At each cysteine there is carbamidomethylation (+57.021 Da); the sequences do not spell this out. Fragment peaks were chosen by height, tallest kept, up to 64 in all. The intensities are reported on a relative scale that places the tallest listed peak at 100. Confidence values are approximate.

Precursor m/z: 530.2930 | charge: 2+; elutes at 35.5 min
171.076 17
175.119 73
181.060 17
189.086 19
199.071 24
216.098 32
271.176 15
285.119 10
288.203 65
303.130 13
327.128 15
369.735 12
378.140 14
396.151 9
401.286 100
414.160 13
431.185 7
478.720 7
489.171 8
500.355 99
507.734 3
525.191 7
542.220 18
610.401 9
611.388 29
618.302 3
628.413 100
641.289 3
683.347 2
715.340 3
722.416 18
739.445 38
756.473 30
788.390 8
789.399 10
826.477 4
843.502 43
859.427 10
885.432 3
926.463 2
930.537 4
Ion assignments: 175.119 y1+, 288.203 y2+, 401.286 y3+, 500.355 y4+, 628.413 y5+, 756.473 y6+, 843.502 y7+, 930.537 y8+, 271.176 y2-NH3+, 611.388 y5-NH3+, 739.445 y6-NH3+, 826.477 y7-NH3+, 199.071 b2-H2O+, 414.160 b4-H2O+, 542.220 b5-H2O+, 641.289 b6-H2O+, 189.086 a2+, 216.098 internal-SQ, 285.119 internal-SSQ-H2O, 303.130 internal-SSQ, 431.185 internal-SSQQ
Likeliest peptide: ESSQQVILR
Assignment confidence: 0.99
PTMs: none | Molecular formula: C44H78N14O16 | Mass error: -0.5 ppm | Share of listed intensity explained: 81% | Backbone bonds with an ion: 8 of 8 | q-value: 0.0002 | Specificity: one end was not made by the enzyme

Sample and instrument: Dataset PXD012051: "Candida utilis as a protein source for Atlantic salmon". Species: Salmo salar. Plasma diluted to 40 µg protein, in-solution trypsin digestion, ZipTip C18 cleanup; nanoLC on 50 cm Acclaim PepMap C18 coupled to Q Exactive, DDA top-10 HCD, label-free MS1 quantification with MaxQuant. Sample details: material: blood plasma. enzyme=trypsin. For these measurements the instrument was Q Exactive.